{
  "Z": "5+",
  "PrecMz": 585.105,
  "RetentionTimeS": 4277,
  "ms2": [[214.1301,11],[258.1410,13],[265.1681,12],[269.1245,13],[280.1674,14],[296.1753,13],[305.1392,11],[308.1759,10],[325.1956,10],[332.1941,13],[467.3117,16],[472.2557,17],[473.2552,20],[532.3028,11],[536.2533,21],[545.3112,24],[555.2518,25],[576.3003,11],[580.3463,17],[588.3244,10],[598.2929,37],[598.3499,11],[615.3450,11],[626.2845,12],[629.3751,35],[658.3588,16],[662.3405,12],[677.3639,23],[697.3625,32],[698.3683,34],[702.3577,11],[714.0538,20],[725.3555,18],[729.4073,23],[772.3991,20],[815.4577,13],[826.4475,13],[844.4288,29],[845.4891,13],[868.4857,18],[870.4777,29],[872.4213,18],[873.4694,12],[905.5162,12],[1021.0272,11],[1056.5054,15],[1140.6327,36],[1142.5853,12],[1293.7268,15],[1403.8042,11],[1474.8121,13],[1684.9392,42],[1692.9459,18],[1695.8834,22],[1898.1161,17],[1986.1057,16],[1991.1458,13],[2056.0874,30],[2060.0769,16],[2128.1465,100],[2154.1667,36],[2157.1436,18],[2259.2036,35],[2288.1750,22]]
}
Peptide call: DDAPRAVFPSIVGRPRHQGVMVGM(ox)GQK [70%] / DDAPRAVFPSIVGRPRHQGVM(ox)VGMGQK [15%]
The site of the modification is ambiguous.
Precursor neutral mass: 2920.489 Da
Fragment matches (first sequence):
258.1410  y2-NH3
269.1245  b5-H2O^2
305.1392  b6-NH3^2
332.1941  y3
536.2533  y5
555.2518  b5
576.3003  b11-H2O^2
598.2929  a6
626.2845  b6
697.3625  a7
702.3577  y7-CH4SO
725.3555  b7
844.4288  a8
872.4213  b8
1056.5054  b10

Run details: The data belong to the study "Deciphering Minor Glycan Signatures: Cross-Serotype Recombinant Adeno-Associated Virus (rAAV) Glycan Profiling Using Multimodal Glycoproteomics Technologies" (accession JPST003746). Digested with Asp-N. Recorded on timsTOF fleX MALDI-2.